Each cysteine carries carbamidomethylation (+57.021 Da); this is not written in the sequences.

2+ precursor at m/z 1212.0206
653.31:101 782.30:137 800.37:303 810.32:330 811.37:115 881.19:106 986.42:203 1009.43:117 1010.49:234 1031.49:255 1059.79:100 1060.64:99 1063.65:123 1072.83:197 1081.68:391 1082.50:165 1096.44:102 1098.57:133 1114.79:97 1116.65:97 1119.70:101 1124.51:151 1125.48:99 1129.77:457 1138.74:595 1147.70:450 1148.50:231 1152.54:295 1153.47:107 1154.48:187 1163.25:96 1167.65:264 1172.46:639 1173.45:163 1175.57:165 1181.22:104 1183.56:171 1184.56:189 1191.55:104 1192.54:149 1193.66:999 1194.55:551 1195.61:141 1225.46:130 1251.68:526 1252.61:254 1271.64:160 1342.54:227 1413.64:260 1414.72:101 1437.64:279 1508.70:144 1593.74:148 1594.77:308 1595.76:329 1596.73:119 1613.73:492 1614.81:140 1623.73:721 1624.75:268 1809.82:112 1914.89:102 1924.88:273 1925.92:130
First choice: KGGHEWDAEAAVGEADGEDHTLE, 0.99
PTMs: none
Chemical formula: C101H147N29O41
Error: -1.8 ppm
Explained intensity: 57%
Bond coverage: 14 of 22
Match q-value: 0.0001
Protein: Uncharacterized protein (CHLRE_05g246000v5, A0A2K3DS57)
Residues: 152-174
Observed mass: 2422.027 Da
Explained peaks: 1623.73 = b16 | 1172.46 = y11 | 1138.74 = b22²⁺ | 1251.68 = b12 | 1613.73 = y16 | 1081.68 = b10 | 810.32 = b7 | 800.37 = y7 | 1152.54 = b11 | 1437.64 = b14 | 1924.88 = b19 | 1624.75 = b16 13C | 1413.64 = y14 | 1031.49 = b20²⁺ | 1252.61 = b12 13C | 1010.49 = b9 | 1342.54 = y13 | 986.42 = y9 | 1154.48 = y11-H2O | 1082.50 = b10 13C | 1173.45 = y11 13C | 1271.64 = y12 | 1124.51 = a11 | 1508.70 = b15 | 1614.81 = y16 13C | 782.30 = a7 or y7-H2O | 1925.92 = b19 13C | 811.37 = b7 13C | 1809.82 = b18 | 1153.47 = b11 13C | 1914.89 = y18 | 1119.70 = y21²⁺ | 1414.72 = y14 13C

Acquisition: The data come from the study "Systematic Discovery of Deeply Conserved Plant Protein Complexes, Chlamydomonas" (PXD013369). Sample species: Chlamydomonas reinhardtii. Recorded for this sample: run type: fraction series; material: whole cells; fraction: 50. The proteins underwent trypsin digestion. Peptide fragmentation: CID. Expect fragment mass errors of up to 0.5 m/z.